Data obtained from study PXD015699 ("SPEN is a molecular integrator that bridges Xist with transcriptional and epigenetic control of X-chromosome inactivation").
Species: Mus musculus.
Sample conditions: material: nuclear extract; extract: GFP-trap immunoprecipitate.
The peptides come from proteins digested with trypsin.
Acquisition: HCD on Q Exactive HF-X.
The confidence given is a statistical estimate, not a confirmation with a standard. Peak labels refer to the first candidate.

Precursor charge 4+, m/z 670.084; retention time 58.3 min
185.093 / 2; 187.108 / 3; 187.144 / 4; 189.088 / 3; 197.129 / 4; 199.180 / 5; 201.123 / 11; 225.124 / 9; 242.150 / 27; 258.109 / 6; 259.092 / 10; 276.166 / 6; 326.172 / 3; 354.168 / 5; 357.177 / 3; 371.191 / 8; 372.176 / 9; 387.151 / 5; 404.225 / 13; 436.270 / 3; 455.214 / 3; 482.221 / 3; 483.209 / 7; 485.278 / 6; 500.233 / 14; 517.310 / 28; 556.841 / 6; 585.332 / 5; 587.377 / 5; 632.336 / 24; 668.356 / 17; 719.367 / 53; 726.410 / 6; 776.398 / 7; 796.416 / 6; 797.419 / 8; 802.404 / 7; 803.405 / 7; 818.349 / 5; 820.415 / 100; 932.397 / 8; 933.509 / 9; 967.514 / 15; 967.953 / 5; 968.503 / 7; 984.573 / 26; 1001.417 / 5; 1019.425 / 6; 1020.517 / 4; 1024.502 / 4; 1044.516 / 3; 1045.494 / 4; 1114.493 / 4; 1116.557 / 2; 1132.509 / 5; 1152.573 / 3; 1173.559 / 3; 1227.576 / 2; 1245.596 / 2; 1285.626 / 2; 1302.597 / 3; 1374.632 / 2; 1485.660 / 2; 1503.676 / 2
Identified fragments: 820.42 [y(7)+], 719.37 [y(6)+], 517.31 [y(4)+], 242.15 [b(2)+], 632.34 [y(5)+], 500.23 [b(4)+], 404.23 [y(3)+], 201.12 [internal-IS], 259.09 [internal-EE], 372.18 [internal-EEI], 933.51 [y(8)+], 225.12 [b(2)-NH3+], 371.19 [b(3)+], 483.21 [b(4)-NH3+], 803.41 [y(7)-H2O+ M+1], 802.40 [y(7)-H2O+], 276.17 [y(2)+], 796.42 [b(7)-NH3+], 258.11 [internal-QE], 726.41 [b(6)+], 967.95 [y(17)-NH3++], 387.15 [internal-QEE], 354.17 [b(3)-NH3+], 1020.52 [y(9)+], 1024.50 [y(18)-NH3++], 357.18 [internal-DLQ], 482.22 [b(4)-H2O+], 189.09 [internal-TS], 1116.56 [y(10)-H2O+], 1245.60 [y(11)-H2O+], 1503.68 [y(13)-NH3+], 1374.63 [y(12)-H2O+]
ID: LQEEIISSEKQEENSLTSDLQTR
Certainty: high, 99%
Mods: none
Calculated mass: 2676.3090 Da
Matched intensity: 69%
Cleavages seen: 12 of 22
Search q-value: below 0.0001
Source protein: Chromatin remodeling regulator CECR2 (Cecr2, E9Q2Z1)
Protein's organism: Mus musculus
Measured neutral mass: 2676.307 Da
Order not shown by the fragments: L1-Q2, S7-N14, T22-R23